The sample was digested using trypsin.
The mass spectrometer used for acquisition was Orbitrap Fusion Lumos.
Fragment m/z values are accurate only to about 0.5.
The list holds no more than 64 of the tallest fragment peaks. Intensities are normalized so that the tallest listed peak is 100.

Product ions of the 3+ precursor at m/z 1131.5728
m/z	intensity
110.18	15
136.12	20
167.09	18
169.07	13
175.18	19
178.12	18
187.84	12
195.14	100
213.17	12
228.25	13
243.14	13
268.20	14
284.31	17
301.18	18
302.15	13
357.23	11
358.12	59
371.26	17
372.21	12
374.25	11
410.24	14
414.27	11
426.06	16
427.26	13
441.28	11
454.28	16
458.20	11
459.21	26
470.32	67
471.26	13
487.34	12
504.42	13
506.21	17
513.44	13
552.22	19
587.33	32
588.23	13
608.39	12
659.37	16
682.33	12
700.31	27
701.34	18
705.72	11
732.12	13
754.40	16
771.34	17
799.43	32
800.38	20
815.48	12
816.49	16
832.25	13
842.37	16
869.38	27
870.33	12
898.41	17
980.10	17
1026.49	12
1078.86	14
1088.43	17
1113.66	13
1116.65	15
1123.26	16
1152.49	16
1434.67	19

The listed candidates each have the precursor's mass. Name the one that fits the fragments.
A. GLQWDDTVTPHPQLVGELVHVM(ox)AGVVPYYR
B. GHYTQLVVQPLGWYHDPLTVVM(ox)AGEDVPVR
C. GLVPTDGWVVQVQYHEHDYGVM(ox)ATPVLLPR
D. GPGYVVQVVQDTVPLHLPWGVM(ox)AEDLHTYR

Option B. Matches (b and y ions) = 4 for A, 18 for B, 3 for C and 4 for D.

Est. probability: 99%
Peak labels:
175.18 y1
371.26 y3
470.32 y4
771.34 y7
842.37 y8
1088.43 y10
195.14 b2
358.12 b3
459.21 b4
587.33 b5
700.31 b6
799.43 b7
898.41 b8
1026.49 b9
754.40 y7-NH3
682.33 b6-H2O
167.09 a2
110.18 H immonium
136.12 Y immonium
471.26 y4 iso1
588.23 b5 iso1
800.38 b7 iso1